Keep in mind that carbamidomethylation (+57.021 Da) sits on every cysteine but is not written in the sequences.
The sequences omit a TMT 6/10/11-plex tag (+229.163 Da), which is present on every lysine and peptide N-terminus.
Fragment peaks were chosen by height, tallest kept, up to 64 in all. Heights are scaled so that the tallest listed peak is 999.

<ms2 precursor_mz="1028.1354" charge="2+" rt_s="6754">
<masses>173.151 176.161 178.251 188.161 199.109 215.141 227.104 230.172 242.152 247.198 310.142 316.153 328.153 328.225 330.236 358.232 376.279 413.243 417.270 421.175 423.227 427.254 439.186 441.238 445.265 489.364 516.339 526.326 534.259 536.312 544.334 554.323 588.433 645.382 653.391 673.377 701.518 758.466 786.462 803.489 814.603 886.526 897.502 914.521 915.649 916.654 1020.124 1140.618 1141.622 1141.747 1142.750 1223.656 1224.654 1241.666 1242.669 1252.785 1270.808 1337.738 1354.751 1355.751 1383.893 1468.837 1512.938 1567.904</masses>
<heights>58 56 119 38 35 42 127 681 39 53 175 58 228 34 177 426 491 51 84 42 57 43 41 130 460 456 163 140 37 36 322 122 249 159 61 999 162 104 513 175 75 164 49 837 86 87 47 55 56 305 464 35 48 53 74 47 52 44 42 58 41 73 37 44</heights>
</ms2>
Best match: QSVELQPETLLVLK (0.99)
Molecular formula: C88[13C]8H165N19[15N]2O27; Theoretical neutral mass: 2054.2393 Da; Bond coverage: 12 of 13; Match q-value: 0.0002; Taxon: Desulfitobacterium hafniense
Peaks accounted for:
b4 673.377
b6 914.521
whole tag 230.172
b5 786.462
y1 376.279
b2 445.265
y2 489.364
b1 358.232
b3 544.334
y8 1141.747
y3 588.433
internal PET 328.153
a1 330.236
internal PET-H2O 310.142
a6 886.526
a3 516.339
y4 701.518
a4 645.382
b3-H2O 526.326
internal PETL 441.238
internal PE 227.104
internal PETLL 554.323
a5 758.466
y6 isotope 916.654
y6 915.649
a2 417.270
y5 814.603
b9 isotope 1242.669
internal PETLLV 653.391
internal SVE 316.153
b10 isotope 1355.751
b8 isotope 1141.622
b8 1140.618
b9 1241.666
b6-NH3 897.502
b9-H2O isotope 1224.654
y9-NH3 1252.785
b10-NH3 1337.738
b2-H2O 427.254
b10 1354.751
internal TL 215.141
internal LQ 242.152
b9-H2O 1223.656
internal PE-CO 199.109
internal TLL 328.225

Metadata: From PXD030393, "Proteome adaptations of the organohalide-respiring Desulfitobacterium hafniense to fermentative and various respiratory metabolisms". Source species: Desulfitobacterium hafniense DCB-2. Sample conditions: strain: DCB-2; material: cells; extract: OFF-Gel peptide fraction; fraction: 02. Digest: trypsin. Data were collected with HCD fragmentation on Orbitrap Fusion Lumos.